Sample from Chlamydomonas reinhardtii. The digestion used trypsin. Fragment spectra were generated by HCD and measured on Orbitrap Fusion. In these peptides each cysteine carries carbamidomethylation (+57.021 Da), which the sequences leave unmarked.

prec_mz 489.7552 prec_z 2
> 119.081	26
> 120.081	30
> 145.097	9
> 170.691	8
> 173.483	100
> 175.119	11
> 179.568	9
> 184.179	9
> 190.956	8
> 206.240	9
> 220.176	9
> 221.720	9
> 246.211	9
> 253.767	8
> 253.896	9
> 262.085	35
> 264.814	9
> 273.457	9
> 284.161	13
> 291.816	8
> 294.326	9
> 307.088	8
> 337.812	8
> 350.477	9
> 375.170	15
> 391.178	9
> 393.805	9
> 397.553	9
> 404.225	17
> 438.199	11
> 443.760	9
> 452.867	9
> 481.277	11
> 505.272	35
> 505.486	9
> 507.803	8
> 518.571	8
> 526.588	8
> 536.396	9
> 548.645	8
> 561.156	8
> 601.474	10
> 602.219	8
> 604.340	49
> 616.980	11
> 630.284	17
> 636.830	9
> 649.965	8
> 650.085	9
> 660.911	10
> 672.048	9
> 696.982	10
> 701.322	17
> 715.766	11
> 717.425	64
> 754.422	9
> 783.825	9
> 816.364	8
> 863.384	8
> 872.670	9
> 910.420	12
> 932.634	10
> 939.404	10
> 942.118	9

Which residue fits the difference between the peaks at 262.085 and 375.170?
gap=113.085; residue=leucine or isoleucine (L/I); residue mass=113.084

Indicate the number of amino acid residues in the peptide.
9 amino acid residues.

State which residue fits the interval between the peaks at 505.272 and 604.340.
Taking the difference yields 99.068, in agreement with valine (V), residue mass 99.068.

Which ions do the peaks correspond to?
mz,ion
175.12,y1
404.23,y4
505.27,y5
604.34,y6
717.43,y7
262.09,b2
375.17,b3

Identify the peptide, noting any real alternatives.
TCLVTGATR - very high

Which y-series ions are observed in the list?
y1, y4, y5, y6 and y7.

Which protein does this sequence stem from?
Ketoreductase domain-containing protein (CHLRE_16g682100v5, A8IS20), residues 22 to 30.